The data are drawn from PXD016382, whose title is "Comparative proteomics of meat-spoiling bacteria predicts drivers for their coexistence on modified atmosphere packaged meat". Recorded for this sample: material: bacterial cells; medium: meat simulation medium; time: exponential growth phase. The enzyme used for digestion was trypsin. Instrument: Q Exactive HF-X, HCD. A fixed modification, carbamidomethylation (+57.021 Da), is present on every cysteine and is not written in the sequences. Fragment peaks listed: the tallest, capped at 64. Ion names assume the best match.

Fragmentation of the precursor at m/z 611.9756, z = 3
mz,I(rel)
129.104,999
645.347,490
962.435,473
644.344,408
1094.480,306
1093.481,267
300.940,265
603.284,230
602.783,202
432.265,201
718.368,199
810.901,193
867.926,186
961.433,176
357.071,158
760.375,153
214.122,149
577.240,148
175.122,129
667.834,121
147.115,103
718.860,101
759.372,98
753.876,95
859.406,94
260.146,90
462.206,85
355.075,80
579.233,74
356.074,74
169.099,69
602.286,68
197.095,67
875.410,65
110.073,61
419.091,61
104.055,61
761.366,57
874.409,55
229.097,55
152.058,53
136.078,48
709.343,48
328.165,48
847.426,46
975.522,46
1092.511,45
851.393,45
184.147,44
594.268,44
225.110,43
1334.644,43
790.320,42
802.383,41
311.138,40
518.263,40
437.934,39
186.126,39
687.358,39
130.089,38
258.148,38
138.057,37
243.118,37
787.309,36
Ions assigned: 147.12 -> y1 +K, 518.26 -> y4 +NQE, 847.43 -> y7 +ESL, 975.52 -> y8 +K, 667.83 -> y11^2+ +TEE, 753.88 -> y13^2+ +AT, 810.90 -> y14^2+ +N, 867.93 -> y15^2+ +N, 214.12 -> b2 +VN, 328.17 -> b3 +N, 602.29 -> b11^2+, 129.10 -> y1-H2O, 130.09 -> y1-NH3, 258.15 -> y2-H2O, 802.38 -> y14-NH3^2+, 859.41 -> y15-NH3^2+, 197.10 -> b2-NH3, 311.14 -> b3-NH3, 186.13 -> a2
Sequence: VNNATTEEKESLNQEK 0.99
Modified residues: none
Elemental formula: C74H124N22O32
Calculated monoisotopic mass: 1832.8752 Da
Explained intensity: 31%
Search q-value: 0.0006
Organism: Carnobacterium divergens
Neutral mass: 1832.905 Da
Stretches of unproven order: A4-T5, T6-E8, E10-S11, N13-E15